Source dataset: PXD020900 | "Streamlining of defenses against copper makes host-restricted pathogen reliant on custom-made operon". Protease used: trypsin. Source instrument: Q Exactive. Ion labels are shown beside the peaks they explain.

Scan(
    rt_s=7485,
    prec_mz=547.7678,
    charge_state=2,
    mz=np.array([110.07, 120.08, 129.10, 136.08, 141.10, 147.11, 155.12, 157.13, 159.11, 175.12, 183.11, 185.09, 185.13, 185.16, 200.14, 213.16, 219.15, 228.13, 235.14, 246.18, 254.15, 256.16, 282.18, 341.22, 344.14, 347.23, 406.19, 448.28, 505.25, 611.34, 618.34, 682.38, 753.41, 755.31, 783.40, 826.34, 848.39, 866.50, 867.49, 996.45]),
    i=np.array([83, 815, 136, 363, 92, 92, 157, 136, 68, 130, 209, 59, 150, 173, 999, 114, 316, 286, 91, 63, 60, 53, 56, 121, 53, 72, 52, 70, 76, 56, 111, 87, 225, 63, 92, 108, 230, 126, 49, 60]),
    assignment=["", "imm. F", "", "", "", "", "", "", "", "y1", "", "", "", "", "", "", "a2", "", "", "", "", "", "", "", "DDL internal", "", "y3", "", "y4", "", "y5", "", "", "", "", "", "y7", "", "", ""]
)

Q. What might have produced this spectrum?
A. FVDDLVAC[+57.0215]R
Estimated probability: 99%
Probable second peptide in the scan: NLIAAYTTVK, 2+, precursor 547.31. Ions: y1 147.11, b2 228.13, y2 246.18, b3 341.22, y3 347.23, y4 448.28, y5 611.34, y6 682.38, y7 753.41, y8 866.50